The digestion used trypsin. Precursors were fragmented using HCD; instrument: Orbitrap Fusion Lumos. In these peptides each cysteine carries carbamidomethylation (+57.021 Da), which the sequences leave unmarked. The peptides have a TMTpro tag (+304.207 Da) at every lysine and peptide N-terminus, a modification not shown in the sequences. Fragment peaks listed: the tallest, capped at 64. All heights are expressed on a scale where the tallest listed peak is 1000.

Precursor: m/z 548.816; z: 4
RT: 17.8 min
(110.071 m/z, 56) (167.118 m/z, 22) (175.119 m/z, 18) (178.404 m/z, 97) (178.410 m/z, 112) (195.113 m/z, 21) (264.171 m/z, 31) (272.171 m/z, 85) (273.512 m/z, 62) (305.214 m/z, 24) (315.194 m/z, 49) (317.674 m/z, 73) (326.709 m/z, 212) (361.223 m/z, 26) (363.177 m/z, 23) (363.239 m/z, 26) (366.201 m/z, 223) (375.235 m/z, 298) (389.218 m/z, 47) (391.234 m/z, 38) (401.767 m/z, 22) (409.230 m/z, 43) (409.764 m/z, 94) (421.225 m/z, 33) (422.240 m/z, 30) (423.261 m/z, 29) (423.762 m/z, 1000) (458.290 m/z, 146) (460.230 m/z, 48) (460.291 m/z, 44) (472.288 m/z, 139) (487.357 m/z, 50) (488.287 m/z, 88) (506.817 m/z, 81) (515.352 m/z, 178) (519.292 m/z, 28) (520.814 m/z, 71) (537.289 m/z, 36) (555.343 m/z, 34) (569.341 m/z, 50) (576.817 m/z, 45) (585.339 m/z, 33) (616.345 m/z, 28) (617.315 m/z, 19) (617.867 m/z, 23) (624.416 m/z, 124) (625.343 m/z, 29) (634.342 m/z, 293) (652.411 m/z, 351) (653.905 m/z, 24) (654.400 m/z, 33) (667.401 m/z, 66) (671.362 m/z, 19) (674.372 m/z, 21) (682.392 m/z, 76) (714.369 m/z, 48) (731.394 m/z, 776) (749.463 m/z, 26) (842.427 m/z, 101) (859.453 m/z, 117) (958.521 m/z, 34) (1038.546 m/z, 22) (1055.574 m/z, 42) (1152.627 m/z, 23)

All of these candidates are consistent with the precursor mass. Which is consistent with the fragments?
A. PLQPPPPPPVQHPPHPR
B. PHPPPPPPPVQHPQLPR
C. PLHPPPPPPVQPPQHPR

C, PLHPPPPPPVQPPQHPR. Matched b and y ions stand at 4 for A, 2 for B and 25 for C.

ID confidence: 0.99
Identified fragments: {"175.119": "y1", "272.171": "y2", "409.230": "y3", "537.289": "y4", "634.342": "y5", "317.674": "y5^2", "731.394": "y6", "366.201": "y6^2", "859.453": "y7", "958.521": "y8", "1055.574": "y9", "1152.627": "y10", "576.817": "y10^2", "625.343": "y11^2", "515.352": "b2", "652.411": "b3", "326.709": "b3^2", "749.463": "b4", "375.235": "b4^2", "423.762": "b5^2", "472.288": "b6^2", "520.814": "b7^2", "569.341": "b8^2", "617.867": "b9^2", "667.401": "b10^2", "617.315": "y5-NH3", "714.369": "y6-NH3", "842.427": "y7-NH3", "1038.546": "y9-NH3", "487.357": "a2", "624.416": "a3", "167.118": "int(PP-CO)", "195.113": "int(PP)", "363.177": "int(PQH)", "389.218": "int(PPPP)", "391.234": "int(PPPV)", "422.240": "int(PPVQ)", "460.230": "int(PPQH)", "488.287": "int(PPPPV)", "519.292": "int(PPPVQ)", "585.339": "int(PPPPPV)", "616.345": "int(PPPPVQ)", "110.071": "imm. H", "305.214": "cleaved tag"}